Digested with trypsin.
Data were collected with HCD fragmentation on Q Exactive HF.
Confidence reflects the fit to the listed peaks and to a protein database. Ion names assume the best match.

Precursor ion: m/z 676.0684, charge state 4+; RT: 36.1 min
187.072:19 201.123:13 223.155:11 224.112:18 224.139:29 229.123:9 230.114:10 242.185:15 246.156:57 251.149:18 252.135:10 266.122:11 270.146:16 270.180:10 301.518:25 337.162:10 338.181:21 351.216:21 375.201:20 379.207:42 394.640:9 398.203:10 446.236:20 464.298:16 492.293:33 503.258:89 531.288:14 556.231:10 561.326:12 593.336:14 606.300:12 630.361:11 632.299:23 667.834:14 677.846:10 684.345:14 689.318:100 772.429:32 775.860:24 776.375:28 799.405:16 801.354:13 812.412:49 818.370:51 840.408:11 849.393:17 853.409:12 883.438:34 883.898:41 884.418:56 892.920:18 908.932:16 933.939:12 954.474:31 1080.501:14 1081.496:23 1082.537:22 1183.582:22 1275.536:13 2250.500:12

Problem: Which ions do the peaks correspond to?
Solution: y2 +AR = 246.156 | y3 +E = 375.201 | y4 +A = 446.236 | y5 +G = 503.258 | y5(2+) = 252.135 | y6 +E = 632.299 | y7 +G = 689.318 | y8 +E = 818.370 | b4 = 379.207 | b5 +I = 492.293 | b6 +T = 593.336 | b10 = 1080.501 | b15(2+) = 775.860 | b16(2+) +F = 849.393 | b17(2+) +S = 892.920 | b3-18 = 224.139 | b16-18(2+) = 840.408 | b17-18(2+) = 883.898 | b18-17(2+) = 933.939 | a4 = 351.216 | a5 = 464.298 | internal EG = 187.072 | internal LH-28 = 223.155 | internal LH = 251.149

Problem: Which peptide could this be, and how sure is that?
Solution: GALHITEQDDERGGAFSVEGEGAEAR
Probability: 0.99

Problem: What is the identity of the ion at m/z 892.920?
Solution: Ion b17(2+) is the peak at m/z 892.920: the first 17 residues (GALHITEQDDERGGAFS), charge 2+.